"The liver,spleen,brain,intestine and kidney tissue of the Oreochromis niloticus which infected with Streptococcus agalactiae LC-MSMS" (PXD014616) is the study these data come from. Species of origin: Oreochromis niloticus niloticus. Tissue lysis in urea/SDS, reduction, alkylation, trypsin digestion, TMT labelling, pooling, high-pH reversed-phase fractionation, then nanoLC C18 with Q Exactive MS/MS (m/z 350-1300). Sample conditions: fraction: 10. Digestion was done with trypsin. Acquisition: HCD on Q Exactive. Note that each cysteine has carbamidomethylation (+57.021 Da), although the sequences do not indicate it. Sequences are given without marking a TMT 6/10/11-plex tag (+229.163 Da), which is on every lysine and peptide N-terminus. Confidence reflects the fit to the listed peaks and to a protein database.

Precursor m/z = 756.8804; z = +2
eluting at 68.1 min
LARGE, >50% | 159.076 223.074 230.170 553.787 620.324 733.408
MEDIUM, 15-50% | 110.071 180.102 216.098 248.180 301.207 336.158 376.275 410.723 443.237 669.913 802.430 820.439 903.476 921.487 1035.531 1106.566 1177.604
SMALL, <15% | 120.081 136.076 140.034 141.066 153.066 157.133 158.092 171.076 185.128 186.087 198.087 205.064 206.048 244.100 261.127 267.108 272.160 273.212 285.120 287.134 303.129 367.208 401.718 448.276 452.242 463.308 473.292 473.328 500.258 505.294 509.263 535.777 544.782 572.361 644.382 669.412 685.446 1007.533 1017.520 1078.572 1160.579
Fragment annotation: 223.074: y2 +M(ox)G; 336.158: y3 +I; 301.207: b1 +A; 448.276: b2 +F; 505.294: b3 +G; 620.324: b4 +D; 733.408: b5 +L; 820.439: b6 +S; 921.487: b7 +T; 1035.531: b8 +N; 1106.566: b9 +A; 1177.604: b10 +A; 159.076: y2-CH4SO; 205.064: y2-H2O; 272.160: y3-CH4SO; 802.430: b6-H2O; 903.476: b7-H2O; 1017.520: b8-H2O; 1160.579: b10-NH3; 273.212: a1; 1007.533: a8; 1078.572: a9; 157.133: internal AI-CO; 158.092: internal NA-CO; 185.128: internal AI; 186.087: internal NA; 198.087: internal TN-H2O; 216.098: internal TN; 261.127: internal IM(ox); 285.120: internal STN-H2O; 287.134: internal TNA; 303.129: internal STN; 120.081: immonium F; 230.170: intact tag
Proposed sequence: AFGDLSTNAAIM(ox)G (prob. 99%)
Chemical formula: C62[13C]4H106N15[15N]O22S | Theoretical neutral mass: 1511.7493 Da | Precursor mass error: -2.0 ppm | Matched intensity: 68% | Bonds covered: 11 of 12 | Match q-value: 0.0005 | Protein: Hemoglobin subunit epsilon 1 (HBE1, A0A669B8U4) | Location: 105-117 | Organism: Oreochromis niloticus | Measured neutral mass: 1511.746 Da | Termini: one end was not made by the enzyme | Order taken from the database: M12-G13